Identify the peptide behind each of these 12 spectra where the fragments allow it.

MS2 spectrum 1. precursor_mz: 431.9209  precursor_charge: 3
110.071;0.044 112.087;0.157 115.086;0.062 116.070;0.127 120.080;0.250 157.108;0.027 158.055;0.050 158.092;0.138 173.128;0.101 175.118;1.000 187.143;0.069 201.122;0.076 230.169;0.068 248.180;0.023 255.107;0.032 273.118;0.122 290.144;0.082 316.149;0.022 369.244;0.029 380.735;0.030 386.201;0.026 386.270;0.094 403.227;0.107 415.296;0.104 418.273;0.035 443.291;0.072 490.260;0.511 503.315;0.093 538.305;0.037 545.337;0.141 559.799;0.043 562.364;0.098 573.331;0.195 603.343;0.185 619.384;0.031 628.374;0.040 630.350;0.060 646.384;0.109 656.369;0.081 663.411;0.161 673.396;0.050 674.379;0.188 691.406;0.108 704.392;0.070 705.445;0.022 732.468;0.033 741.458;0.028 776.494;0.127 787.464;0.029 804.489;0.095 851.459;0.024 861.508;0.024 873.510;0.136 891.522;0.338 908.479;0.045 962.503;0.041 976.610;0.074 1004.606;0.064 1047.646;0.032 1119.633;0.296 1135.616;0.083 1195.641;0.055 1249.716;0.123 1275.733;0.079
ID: [+229.1629]-RGFTLSLDR - 0.99
Mods: a TMT 6/10/11-plex tag on the N-terminus | Protein's organism: Nematostella vectensis | Precursor neutral mass: 1292.741 Da
Ions assigned:
immonium R-NH3: 112.09
immonium F: 120.08
y_1-H2O: 157.11
y_1-NH3: 158.09
internal LS-CO: 173.13
y_1: 175.12
internal LS: 201.12
intact tag: 230.17
y_2-NH3: 273.12
y_2: 290.14
internal SLD: 316.15
y_3-NH3: 386.20
b_1: 386.27
y_3: 403.23
a_2: 415.30
b_2: 443.29
y_4: 490.26
a_3: 562.36
b_3-NH3: 573.33
y_5: 603.34
a_4: 663.41
b_4-H2O: 673.40
b_4-NH3: 674.38
b_4: 691.41
y_6: 704.39
a_5: 776.49
b_5-NH3: 787.46
b_5: 804.49
y_7: 851.46
b_6-H2O: 873.51
b_6: 891.52
y_8: 908.48
a_7: 976.61
b_7: 1004.61
b_8: 1119.63

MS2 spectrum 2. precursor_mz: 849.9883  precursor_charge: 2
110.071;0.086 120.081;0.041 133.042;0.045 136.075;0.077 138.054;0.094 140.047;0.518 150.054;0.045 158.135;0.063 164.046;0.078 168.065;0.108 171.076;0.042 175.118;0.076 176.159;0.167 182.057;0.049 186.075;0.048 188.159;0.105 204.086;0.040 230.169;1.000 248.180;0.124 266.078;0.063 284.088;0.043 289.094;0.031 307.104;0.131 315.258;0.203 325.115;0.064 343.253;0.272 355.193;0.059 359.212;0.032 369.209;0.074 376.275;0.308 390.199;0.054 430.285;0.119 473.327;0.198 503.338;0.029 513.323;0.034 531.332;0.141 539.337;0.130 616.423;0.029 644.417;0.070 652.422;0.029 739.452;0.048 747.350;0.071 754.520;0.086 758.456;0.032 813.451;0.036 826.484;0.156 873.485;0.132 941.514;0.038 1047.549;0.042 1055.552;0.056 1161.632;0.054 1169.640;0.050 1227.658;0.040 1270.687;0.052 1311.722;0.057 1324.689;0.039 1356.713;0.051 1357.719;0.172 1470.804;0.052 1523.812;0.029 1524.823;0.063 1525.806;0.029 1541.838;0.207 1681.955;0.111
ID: [+229.1629]-ISTINDSSLYK[+229.1629] - 0.99
Mods: a TMT 6/10/11-plex tag on the N-terminus and a TMT 6/10/11-plex tag on K11 | Protein's organism: Nematostella vectensis | Precursor neutral mass: 1697.962 Da
Ions assigned:
immonium Y: 136.08
intact tag: 230.17
a_1: 315.26
b_1: 343.25
y_1: 376.28
b_2: 430.29
a_3: 503.34
b_3-H2O: 513.32
b_3: 531.33
y_2: 539.34
a_4: 616.42
b_4: 644.42
y_3: 652.42
y_4: 739.45
b_5: 758.46
y_5: 826.48
b_6: 873.49
y_6: 941.51
b_8: 1047.55
y_7: 1055.55
y_10: 1356.71

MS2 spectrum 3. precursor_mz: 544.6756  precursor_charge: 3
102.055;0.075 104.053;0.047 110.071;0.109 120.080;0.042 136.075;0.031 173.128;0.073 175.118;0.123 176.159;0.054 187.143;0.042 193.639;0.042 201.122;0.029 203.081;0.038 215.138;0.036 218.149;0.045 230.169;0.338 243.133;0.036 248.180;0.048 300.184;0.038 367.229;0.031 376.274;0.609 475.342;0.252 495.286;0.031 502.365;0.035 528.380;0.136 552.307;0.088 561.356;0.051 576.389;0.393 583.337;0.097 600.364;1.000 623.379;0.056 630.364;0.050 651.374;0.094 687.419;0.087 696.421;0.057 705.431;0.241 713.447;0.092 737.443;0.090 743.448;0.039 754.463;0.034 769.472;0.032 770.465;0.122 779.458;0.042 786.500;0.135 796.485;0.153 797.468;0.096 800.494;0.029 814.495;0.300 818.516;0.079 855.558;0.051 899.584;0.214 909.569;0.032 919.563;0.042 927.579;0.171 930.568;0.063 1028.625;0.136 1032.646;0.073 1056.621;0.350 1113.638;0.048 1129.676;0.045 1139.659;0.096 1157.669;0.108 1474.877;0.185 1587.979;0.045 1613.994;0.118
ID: [+229.1629]-RVDLTLETVK[+229.1629] - 0.99
Mods: a TMT 6/10/11-plex tag on the N-terminus and a TMT 6/10/11-plex tag on K10 | Protein's organism: Nematostella vectensis | Precursor neutral mass: 1631.005 Da
Ions assigned:
immonium E: 102.06
internal TV-CO: 173.13
internal LT-CO: 187.14
b_1²⁺: 193.64
internal TV: 201.12
internal LT: 215.14
intact tag: 230.17
internal LE: 243.13
y_1: 376.27
y_2: 475.34
y_3: 576.39
b_3-NH3: 583.34
b_3: 600.36
y_4-H2O: 687.42
b_4-NH3: 696.42
y_4: 705.43
b_4: 713.45
a_5: 786.50
b_5-H2O: 796.49
b_5-NH3: 797.47
b_5: 814.50
y_5: 818.52
a_6: 899.58
b_6-H2O: 909.57
y_6: 919.56
b_6: 927.58
a_7: 1028.63
y_7: 1032.65
b_7: 1056.62
a_8: 1129.68
b_8-H2O: 1139.66
b_8: 1157.67

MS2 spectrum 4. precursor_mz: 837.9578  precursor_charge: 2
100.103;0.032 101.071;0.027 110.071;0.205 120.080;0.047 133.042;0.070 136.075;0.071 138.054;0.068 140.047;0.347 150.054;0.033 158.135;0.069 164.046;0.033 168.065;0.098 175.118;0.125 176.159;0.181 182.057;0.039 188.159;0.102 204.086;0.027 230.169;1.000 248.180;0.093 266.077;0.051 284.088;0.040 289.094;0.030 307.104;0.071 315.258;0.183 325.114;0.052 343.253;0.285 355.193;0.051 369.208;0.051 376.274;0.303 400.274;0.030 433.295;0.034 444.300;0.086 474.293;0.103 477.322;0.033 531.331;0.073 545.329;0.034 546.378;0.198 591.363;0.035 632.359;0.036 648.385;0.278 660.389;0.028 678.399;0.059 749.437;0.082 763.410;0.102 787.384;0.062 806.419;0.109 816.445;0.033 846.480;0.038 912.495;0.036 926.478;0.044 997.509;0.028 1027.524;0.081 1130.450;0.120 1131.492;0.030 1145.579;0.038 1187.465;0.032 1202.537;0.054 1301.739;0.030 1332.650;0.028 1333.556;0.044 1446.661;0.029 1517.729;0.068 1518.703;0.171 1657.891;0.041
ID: [+229.1629]-ITSFFSGSNEK[+229.1629] - 0.98
Mods: a TMT 6/10/11-plex tag on the N-terminus and a TMT 6/10/11-plex tag on K11 | Protein's organism: Nematostella vectensis | Precursor neutral mass: 1673.901 Da
Ions assigned:
immonium F: 120.08
intact tag: 230.17
a_1: 315.26
b_1: 343.25
y_1: 376.27
b_2: 444.30
b_3: 531.33
b_4-H2O: 660.39
b_4: 678.40
y_5: 763.41
b_6: 912.50
y_7: 997.51
y_10: 1332.65

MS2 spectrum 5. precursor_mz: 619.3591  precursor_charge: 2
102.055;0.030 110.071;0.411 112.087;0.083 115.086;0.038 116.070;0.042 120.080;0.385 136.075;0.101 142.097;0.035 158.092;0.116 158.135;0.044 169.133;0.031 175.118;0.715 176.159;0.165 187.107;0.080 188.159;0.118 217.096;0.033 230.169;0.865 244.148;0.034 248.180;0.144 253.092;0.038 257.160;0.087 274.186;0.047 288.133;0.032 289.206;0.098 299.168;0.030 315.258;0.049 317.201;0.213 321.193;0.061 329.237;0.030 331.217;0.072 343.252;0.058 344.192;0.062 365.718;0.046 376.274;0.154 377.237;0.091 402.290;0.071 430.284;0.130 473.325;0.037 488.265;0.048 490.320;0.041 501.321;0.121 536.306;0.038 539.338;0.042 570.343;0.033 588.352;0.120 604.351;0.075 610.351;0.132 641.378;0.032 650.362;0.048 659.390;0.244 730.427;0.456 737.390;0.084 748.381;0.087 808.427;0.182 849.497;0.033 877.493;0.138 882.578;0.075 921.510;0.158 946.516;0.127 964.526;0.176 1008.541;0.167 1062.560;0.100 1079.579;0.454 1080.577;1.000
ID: [+229.1629]-SLASAAFSVR - 0.99
Mods: a TMT 6/10/11-plex tag on the N-terminus | Protein's organism: Nematostella vectensis | Precursor neutral mass: 1236.704 Da
Ions assigned:
immonium R-NH3: 112.09
immonium F: 120.08
y_1-NH3: 158.09
y_1: 175.12
internal SV: 187.11
intact tag: 230.17
y_2-NH3: 257.16
y_2: 274.19
a_1: 289.21
b_1: 317.20
y_3-NH3: 344.19
a_2: 402.29
b_2: 430.28
a_3: 473.33
b_3: 501.32
b_4-H2O: 570.34
b_4: 588.35
prec-H2O²⁺: 610.35
b_5-H2O: 641.38
y_6: 650.36
b_5: 659.39
b_6: 730.43
y_7: 737.39
y_8: 808.43
a_7: 849.50
b_7: 877.49
y_9: 921.51
b_8-H2O: 946.52
b_8: 964.53

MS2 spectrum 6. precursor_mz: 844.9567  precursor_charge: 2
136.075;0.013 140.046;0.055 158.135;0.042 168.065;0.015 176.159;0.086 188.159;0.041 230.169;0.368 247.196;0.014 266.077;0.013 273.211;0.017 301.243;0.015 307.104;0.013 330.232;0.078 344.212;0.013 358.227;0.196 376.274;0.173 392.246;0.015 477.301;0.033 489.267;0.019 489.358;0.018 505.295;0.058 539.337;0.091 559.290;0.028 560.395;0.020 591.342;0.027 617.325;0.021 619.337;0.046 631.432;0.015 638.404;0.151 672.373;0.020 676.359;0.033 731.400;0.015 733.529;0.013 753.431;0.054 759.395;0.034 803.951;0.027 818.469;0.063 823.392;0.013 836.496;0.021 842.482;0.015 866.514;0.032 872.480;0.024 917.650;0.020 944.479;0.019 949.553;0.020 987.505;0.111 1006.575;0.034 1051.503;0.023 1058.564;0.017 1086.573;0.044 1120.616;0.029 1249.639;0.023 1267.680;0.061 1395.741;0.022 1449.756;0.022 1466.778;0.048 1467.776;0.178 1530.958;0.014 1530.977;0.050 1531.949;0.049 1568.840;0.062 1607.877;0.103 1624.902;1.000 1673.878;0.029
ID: [+229.1629]-QFNGM[+15.9949]IDVYK[+229.1629] - 0.99
Mods: a TMT 6/10/11-plex tag on the N-terminus, oxidation on M5 and a TMT 6/10/11-plex tag on K10 | Precursor neutral mass: 1687.899 Da
Ions assigned:
immonium Y: 136.08
intact tag: 230.17
a_1: 330.23
b_1: 358.23
y_1: 376.27
a_2: 477.30
b_2: 505.30
y_2: 539.34
a_3: 591.34
b_3: 619.34
y_3: 638.40
b_4: 676.36
y_4: 753.43
b_5-CH4SO: 759.40
b_5: 823.39
y_5: 866.51
b_6-CH4SO: 872.48
y_6-CH4SO: 949.55
b_7-CH4SO: 987.51
y_7-CH4SO: 1006.58
b_7: 1051.50
b_8-CH4SO: 1086.57
y_8-CH4SO: 1120.62
b_9-CH4SO: 1249.64
y_9-CH4SO: 1267.68

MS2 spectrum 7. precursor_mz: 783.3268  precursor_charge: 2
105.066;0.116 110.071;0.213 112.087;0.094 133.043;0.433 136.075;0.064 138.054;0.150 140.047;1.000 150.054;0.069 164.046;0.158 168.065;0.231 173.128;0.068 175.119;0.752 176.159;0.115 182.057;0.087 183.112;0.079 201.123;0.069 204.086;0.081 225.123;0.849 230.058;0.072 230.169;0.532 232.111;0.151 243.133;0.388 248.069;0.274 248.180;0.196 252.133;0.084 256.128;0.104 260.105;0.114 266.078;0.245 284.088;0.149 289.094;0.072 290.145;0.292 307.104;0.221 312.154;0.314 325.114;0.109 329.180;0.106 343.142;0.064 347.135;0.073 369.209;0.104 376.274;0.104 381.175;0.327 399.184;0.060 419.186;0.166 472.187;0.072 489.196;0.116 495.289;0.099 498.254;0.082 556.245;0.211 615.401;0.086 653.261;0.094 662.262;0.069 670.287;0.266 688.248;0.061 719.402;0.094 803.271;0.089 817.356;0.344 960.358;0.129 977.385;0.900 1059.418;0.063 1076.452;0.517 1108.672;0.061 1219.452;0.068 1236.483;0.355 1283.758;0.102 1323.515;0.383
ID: [+42.0106]-SLSC[+57.0215]VC[+57.0215]FNHEDR - 0.99
Mods: acetylation on the N-terminus, carbamidomethylation on C4 and carbamidomethylation on C6 | Protein's organism: Nematostella vectensis | Precursor neutral mass: 1564.639 Da
Ions assigned:
immonium H: 110.07
immonium R-NH3: 112.09
immonium C(cam): 133.04
internal LS-CO: 173.13
y_1: 175.12
internal LS-H2O: 183.11
internal LS: 201.12
b_2-H2O: 225.12
internal SC[+57.0215]-H2O: 230.06
internal C[+57.0215]V-CO: 232.11
b_2: 243.13
internal SC[+57.0215]: 248.07
internal C[+57.0215]V: 260.11
y_2: 290.15
b_3-H2O: 312.15
internal SC[+57.0215]V: 347.14
y_3: 419.19
b_4-H2O: 472.19
y_7²⁺: 489.20
y_4: 556.25
y_5-NH3: 653.26
y_10²⁺: 662.26
y_5: 670.29
y_6: 817.36
y_7-NH3: 960.36
y_7: 977.39
y_8-NH3: 1059.42
y_8: 1076.45
y_9-NH3: 1219.45
y_9: 1236.48
y_10: 1323.52

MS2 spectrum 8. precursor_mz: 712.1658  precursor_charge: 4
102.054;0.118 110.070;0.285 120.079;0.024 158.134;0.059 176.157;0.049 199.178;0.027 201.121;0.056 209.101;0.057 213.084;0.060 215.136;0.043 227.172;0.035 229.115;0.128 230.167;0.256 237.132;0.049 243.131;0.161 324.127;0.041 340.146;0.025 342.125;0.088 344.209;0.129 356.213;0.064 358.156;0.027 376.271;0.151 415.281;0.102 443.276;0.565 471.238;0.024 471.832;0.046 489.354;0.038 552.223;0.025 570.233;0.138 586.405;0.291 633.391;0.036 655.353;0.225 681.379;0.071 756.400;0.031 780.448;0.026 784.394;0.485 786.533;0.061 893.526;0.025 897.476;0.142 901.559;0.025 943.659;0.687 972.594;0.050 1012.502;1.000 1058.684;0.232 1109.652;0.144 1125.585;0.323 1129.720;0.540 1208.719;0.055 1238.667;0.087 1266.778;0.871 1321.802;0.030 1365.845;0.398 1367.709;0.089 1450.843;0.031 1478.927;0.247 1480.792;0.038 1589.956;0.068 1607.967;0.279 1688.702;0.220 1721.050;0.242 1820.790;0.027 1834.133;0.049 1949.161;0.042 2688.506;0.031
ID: [+229.1629]-NVPDELDILELVHADK[+229.1629]PLK[+229.1629] - 0.99
Mods: a TMT 6/10/11-plex tag on the N-terminus, a TMT 6/10/11-plex tag on K16 and a TMT 6/10/11-plex tag on K19 | Protein's organism: Nematostella vectensis | Precursor neutral mass: 2844.634 Da
Ions assigned:
immonium E: 102.05
immonium H: 110.07
internal IL-CO: 199.18
internal LD-CO: 201.12
internal HA: 209.10
internal PD: 213.08
internal EL-CO: 215.14
internal IL: 227.17
internal LD: 229.12
intact tag: 230.17
internal VH: 237.13
internal EL: 243.13
internal HAD: 324.13
internal DEL-H2O: 340.15
internal PDE: 342.13
b_1: 344.21
internal ILE: 356.21
internal DEL: 358.16
y_1: 376.27
a_2: 415.28
b_2: 443.28
internal ELDI: 471.24
y_2: 489.35
internal PDELD: 570.23
y_3: 586.41
b_4: 655.35
internal HADK[+229.1629]: 681.38
a_5: 756.40
b_5: 784.39
b_6: 897.48
y_4: 943.66
b_7: 1012.50
y_5: 1058.68
b_8: 1125.59
y_6: 1129.72
b_9: 1238.67
y_7: 1266.78
y_8: 1365.85
b_10: 1367.71
y_9: 1478.93
b_11: 1480.79
y_10-H2O: 1589.96
y_10: 1607.97
y_11: 1721.05
y_12: 1834.13
y_13: 1949.16

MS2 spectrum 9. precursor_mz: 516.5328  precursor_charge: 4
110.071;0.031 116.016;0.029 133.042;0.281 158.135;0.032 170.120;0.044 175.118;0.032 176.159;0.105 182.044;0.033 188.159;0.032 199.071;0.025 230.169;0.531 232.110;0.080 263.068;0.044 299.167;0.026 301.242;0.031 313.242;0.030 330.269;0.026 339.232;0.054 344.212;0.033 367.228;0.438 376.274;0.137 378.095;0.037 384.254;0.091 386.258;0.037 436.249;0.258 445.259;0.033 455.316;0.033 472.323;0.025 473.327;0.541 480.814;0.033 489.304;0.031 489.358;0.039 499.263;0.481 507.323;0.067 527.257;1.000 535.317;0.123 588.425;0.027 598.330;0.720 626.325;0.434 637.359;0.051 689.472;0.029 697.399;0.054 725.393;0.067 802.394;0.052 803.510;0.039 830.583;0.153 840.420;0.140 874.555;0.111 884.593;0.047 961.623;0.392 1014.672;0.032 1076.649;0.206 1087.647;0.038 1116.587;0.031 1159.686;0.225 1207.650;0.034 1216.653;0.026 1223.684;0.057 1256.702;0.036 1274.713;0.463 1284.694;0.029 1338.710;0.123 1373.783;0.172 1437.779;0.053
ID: [+229.1629]-HC[+57.0215]VVDM[+15.9949]DMK[+229.1629]PK[+229.1629] - 0.80 or [+229.1629]-HC[+57.0215]VVDMDM[+15.9949]K[+229.1629]PK[+229.1629] - 0.20
Same sequence; the site is what is uncertain.
Protein's organism: Nematostella vectensis | Precursor neutral mass: 2062.102 Da
Ions assigned, assuming the first:
immonium H: 110.07
immonium C(cam): 133.04
intact tag: 230.17
internal DM[+15.9949]: 263.07
a_1: 339.23
b_1: 367.23
y_1: 376.27
internal DM[+15.9949]D: 378.10
y_2-H2O: 455.32
y_2: 473.33
internal MK[+229.1629]: 489.30
a_2: 499.26
b_2: 527.26
a_3: 598.33
b_3: 626.33
a_4: 697.40
b_4: 725.39
y_3: 830.58
b_5: 840.42
y_4: 961.62
y_5: 1076.65
y_6-CH4SO: 1159.69
y_6: 1223.68
y_7-CH4SO: 1274.71
y_7: 1338.71
y_8-CH4SO: 1373.78
y_8: 1437.78

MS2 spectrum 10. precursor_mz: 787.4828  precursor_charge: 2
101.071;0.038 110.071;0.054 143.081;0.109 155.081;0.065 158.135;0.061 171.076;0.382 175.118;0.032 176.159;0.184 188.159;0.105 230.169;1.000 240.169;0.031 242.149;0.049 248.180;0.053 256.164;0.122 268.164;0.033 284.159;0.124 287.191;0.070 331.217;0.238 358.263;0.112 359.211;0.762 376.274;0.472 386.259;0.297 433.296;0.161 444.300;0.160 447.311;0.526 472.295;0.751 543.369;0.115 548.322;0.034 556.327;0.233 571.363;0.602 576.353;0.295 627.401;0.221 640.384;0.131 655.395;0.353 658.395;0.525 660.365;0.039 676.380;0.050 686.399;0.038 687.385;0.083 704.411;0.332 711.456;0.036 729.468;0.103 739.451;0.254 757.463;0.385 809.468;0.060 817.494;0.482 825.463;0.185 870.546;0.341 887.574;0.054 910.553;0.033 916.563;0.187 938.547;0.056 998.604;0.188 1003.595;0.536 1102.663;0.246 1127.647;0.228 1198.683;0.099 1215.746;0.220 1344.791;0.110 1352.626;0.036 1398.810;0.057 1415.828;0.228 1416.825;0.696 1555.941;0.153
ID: [+229.1629]-ELVSVLQEAK[+229.1629] - 0.99
Mods: a TMT 6/10/11-plex tag on the N-terminus and a TMT 6/10/11-plex tag on K10 | Protein's organism: Nematostella vectensis | Precursor neutral mass: 1572.951 Da
Ions assigned:
immonium Q: 101.07
intact tag: 230.17
internal LQ: 242.15
a_1: 331.22
y_1-H2O: 358.26
b_1: 359.21
y_1: 376.27
a_2: 444.30
y_2: 447.31
b_2: 472.30
a_3: 543.37
b_3: 571.36
y_3: 576.35
b_4-H2O: 640.38
b_4: 658.40
y_4-H2O: 686.40
y_4-NH3: 687.39
y_4: 704.41
a_5: 729.47
b_5-H2O: 739.45
b_5: 757.46
y_5: 817.49
b_6: 870.55
y_6: 916.56
b_7: 998.60
y_7: 1003.60
y_8: 1102.66
b_8: 1127.65
b_9: 1198.68
y_9: 1215.75

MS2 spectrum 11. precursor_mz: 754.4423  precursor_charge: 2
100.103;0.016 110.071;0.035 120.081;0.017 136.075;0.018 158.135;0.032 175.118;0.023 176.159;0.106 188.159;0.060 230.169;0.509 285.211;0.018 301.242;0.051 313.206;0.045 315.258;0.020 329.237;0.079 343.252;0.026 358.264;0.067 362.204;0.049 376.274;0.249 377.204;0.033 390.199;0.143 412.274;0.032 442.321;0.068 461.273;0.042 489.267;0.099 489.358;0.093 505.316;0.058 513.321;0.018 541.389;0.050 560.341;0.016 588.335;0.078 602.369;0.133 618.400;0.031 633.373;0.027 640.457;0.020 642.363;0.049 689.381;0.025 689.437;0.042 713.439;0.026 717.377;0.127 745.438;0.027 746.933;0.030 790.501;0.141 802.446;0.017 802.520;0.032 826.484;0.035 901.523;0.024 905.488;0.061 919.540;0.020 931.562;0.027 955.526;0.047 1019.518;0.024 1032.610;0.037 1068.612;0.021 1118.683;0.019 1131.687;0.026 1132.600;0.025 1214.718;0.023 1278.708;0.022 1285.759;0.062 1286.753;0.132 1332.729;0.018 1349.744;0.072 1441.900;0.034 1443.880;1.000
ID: [+229.1629]-M[+15.9949]VTELAELK[+229.1629] - 0.90
Mods: a TMT 6/10/11-plex tag on the N-terminus, oxidation on M1 and a TMT 6/10/11-plex tag on K9 | Protein's organism: Nematostella vectensis | Precursor neutral mass: 1506.870 Da
Ions assigned:
intact tag: 230.17
y_1-H2O: 358.26
y_1: 376.27
b_1: 377.20
b_2-CH4SO: 412.27
y_2: 489.36
b_3-CH4SO: 513.32
y_3: 618.40
b_4-CH4SO: 642.36
y_4: 689.44
prec-H2O²⁺: 745.44
y_5: 802.52
b_6-CH4SO: 826.48
y_6: 931.56
b_7-CH4SO: 955.53
b_7: 1019.52
y_7: 1032.61
b_8-CH4SO: 1068.61
y_8: 1131.69
b_8: 1132.60

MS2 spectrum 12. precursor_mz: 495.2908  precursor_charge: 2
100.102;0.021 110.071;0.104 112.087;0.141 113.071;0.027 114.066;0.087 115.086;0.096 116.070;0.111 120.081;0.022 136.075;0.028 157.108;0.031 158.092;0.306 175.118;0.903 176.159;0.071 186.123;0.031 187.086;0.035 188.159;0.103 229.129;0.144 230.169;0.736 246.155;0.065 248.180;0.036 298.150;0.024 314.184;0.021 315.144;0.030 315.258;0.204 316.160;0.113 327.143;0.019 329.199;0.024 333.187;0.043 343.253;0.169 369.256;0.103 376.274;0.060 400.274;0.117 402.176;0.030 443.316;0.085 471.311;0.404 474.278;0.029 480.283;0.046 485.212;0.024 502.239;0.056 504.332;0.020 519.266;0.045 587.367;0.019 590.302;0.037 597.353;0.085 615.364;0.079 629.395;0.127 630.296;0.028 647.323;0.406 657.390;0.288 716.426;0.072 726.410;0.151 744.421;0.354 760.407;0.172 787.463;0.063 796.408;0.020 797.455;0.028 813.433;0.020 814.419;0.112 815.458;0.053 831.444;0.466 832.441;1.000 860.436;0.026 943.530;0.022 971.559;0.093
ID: [+229.1629]-IGAWSAR - 0.99
Mods: a TMT 6/10/11-plex tag on the N-terminus | Precursor neutral mass: 988.567 Da
Ions assigned:
immonium R-NH3: 112.09
y_1-H2O: 157.11
y_1-NH3: 158.09
y_1: 175.12
y_2-NH3: 229.13
intact tag: 230.17
y_2: 246.16
internal GAW: 315.14
a_1: 315.26
y_3-NH3: 316.16
y_3: 333.19
b_1: 343.25
b_2: 400.27
internal GAWS: 402.18
a_3: 443.32
b_3: 471.31
y_4-NH3: 502.24
y_4: 519.27
y_5: 590.30
a_4: 629.40
y_6-NH3: 630.30
y_6: 647.32
b_4: 657.39
a_5: 716.43
b_5-H2O: 726.41
b_5: 744.42
a_6: 787.46
b_6-H2O: 797.46
b_6: 815.46

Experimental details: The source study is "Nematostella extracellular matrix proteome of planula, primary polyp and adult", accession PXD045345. Source species: Nematostella vectensis. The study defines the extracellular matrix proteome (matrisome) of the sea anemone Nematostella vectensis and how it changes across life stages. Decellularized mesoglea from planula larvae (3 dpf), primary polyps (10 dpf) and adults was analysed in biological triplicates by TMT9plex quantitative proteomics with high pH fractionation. Proteins were digested with trypsin. Instrument of acquisition: Q Exactive.